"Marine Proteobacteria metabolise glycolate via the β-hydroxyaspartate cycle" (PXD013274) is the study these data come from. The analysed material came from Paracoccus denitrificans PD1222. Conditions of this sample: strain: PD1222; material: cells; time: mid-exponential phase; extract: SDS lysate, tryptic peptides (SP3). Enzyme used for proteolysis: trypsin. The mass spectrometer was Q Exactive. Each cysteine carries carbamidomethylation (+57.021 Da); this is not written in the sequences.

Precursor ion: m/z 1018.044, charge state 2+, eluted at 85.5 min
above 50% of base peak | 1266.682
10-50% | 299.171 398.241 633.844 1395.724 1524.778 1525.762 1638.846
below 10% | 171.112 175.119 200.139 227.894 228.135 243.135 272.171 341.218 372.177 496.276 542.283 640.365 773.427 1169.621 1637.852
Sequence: AVQVLEEPPALDAQALAGSR
Posterior probability: 90%
Modified residues: none | Elemental formula: C88H147N25O30 | Matched intensity: 91% | Protein: Glyoxalase/bleomycin resistance protein/dioxygenase (Pden_0331, A1AYV1) | Organism: Paracoccus denitrificans | Precursor neutral mass: 2034.073 Da
Peak identities: y1 (175.12); y8 (773.43); y12 (1169.62); y13 (1266.68); y13²⁺ (633.84); y14 (1395.72); y15 (1524.78); y16 (1637.85); b2 (171.11); b3 (299.17); b4 (398.24); b6 (640.37); internal-VQ-CO (200.14); internal-VQ (228.14); internal-LE (243.14); internal-QVL (341.22); internal-LEE (372.18); y16 isotope (1638.85)